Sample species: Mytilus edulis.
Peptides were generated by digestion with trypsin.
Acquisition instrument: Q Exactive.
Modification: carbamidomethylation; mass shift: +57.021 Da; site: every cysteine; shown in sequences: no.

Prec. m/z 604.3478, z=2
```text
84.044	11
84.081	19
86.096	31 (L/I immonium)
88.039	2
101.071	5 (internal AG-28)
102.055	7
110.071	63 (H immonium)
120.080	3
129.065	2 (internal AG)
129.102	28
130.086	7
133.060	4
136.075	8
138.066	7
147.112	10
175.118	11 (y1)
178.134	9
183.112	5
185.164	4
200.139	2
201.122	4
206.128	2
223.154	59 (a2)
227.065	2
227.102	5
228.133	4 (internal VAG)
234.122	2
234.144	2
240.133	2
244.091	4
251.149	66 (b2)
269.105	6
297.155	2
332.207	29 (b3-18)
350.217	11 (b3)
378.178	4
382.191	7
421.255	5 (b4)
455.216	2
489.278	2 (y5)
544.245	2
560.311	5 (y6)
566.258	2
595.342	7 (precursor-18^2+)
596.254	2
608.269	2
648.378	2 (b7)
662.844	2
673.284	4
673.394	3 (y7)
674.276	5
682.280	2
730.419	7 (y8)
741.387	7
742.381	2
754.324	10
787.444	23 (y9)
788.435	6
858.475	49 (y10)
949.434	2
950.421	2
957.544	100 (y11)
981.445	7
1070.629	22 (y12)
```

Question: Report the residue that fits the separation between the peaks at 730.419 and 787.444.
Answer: Peak-to-peak difference 57.025; matches glycine (G), residue mass 57.021.

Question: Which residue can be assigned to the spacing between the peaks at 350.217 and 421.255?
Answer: A residue mass of 71.037, that of alanine (A), matches the observed gap of 71.038.

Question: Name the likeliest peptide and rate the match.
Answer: HLVAGGIAGAVSR
Est. probability: 0.99
Other candidates: none

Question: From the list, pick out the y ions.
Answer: y1, y5, y6, y7, y8, y9, y10, y11 and y12.

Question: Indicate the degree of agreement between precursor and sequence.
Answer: The computed m/z is 604.3489; the error is therefore -1.9 ppm.

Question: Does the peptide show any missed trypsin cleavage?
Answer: Zero missed sites.